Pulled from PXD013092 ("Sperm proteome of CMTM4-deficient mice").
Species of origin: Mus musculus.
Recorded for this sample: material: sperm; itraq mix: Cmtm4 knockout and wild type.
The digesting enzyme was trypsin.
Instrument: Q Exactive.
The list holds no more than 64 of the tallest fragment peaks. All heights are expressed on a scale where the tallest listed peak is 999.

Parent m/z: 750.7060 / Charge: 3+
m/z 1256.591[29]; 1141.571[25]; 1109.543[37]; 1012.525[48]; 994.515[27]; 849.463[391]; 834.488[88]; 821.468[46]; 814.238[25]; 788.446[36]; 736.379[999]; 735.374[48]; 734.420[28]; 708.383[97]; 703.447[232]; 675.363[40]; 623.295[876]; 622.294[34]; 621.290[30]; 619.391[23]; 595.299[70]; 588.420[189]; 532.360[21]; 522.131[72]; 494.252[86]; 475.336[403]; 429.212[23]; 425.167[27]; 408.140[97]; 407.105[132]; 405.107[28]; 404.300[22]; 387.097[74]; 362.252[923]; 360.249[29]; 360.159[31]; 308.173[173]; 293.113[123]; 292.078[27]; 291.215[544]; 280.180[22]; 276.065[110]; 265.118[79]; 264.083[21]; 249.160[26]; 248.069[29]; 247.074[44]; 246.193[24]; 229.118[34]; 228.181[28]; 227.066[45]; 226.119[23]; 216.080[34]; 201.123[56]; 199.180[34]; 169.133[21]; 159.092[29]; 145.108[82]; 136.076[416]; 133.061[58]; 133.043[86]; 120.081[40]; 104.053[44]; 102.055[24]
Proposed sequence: (+144.10)-YWELIYEDC(+57.02)MDLIAK(+144.10)
Reliability: 0.99
Theoretical neutral mass: 2249.0992 Da
Matched intensity: 91%
Cleavages seen: 14 of 14
Species: Mus musculus
Order taken from the database: none
Fragment annotation:
| m/z | ion |
|---|---|
| 102.055 | imm E |
| 104.053 | imm M |
| 133.043 | imm C(cam) |
| 136.076 | imm Y |
| 145.108 | cleaved tag |
| 159.092 | imm W |
| 201.123 | int(DL-CO) |
| 229.118 | int(DL) |
| 247.074 | int(MD) |
| 248.069 | int(DC(+57.02)-CO) |
| 264.083 | int(C(+57.02)M-CO) |
| 265.118 | int(YE-CO) |
| 276.065 | int(DC(+57.02)) |
| 280.180 | a1 |
| 291.215 | y1 |
| 292.078 | int(C(+57.02)M) |
| 293.113 | int(YE) |
| 308.173 | b1 |
| 360.159 | int(MDL) |
| 362.252 | y2 |
| 387.097 | int(EDC(+57.02)-H2O) |
| 405.107 | int(EDC(+57.02)) |
| 407.105 | int(DC(+57.02)M) |
| 408.140 | int(YED) |
| 429.212 | int(WEL) |
| 475.336 | y3 |
| 494.252 | b2 |
| 522.131 | int(DC(+57.02)MD) |
| 588.420 | y4 |
| 595.299 | a3 |
| 623.295 | b3 |
| 703.447 | y5 |
| 708.383 | a4 |
| 736.379 | b4 |
| 821.468 | a5 |
| 834.488 | y6 |
| 849.463 | b5 |
| 994.515 | y7 |
| 1012.525 | b6 |
| 1109.543 | y8 |
| 1141.571 | b7 |
| 1256.591 | b8 |